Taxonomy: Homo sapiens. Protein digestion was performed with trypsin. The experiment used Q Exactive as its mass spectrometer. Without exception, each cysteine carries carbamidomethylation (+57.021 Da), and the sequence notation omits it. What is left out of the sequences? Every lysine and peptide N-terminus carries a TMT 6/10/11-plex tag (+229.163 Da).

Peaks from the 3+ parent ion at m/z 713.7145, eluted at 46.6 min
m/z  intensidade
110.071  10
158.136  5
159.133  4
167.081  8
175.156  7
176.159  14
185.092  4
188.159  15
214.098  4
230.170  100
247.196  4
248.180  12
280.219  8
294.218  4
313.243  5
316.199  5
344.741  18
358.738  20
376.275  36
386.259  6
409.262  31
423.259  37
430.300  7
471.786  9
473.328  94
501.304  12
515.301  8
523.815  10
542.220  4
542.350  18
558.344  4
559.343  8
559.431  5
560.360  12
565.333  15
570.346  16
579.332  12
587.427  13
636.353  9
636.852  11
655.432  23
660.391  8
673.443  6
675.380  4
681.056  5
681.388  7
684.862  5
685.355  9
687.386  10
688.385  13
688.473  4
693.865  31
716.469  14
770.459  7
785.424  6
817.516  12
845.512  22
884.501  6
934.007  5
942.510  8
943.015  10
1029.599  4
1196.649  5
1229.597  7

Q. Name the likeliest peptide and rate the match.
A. KEEPSQNDIS(ph)PK (0.99)

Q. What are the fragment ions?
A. 376.275 is y1, 473.328 is y2, 587.427 is b1, 294.218 is b1++, 716.469 is b2, 358.738 is b2++, 845.512 is b3, 423.259 is b3++, 471.786 is b4++, 1029.599 is b5, 515.301 is b5++, 579.332 is b6++, 636.353 is b7++, 693.865 is b8++, 542.350 is y3-H3PO4, 655.432 is y4-H3PO4, 770.459 is y5-H3PO4, 884.501 is y6-H3PO4, 1196.649 is y9-H3PO4, 684.862 is b8-H2O++, 685.355 is b8-NH3++, 559.431 is a1, 688.473 is a2, 817.516 is a3, 681.056 is p-H3PO4+++, 167.081 is int PS-H2O, 185.092 is int PS, 542.220 is int PSQND, 230.170 is tag ion, 636.852 is b7++ isotope, 681.388 is p-H3PO4+++ isotope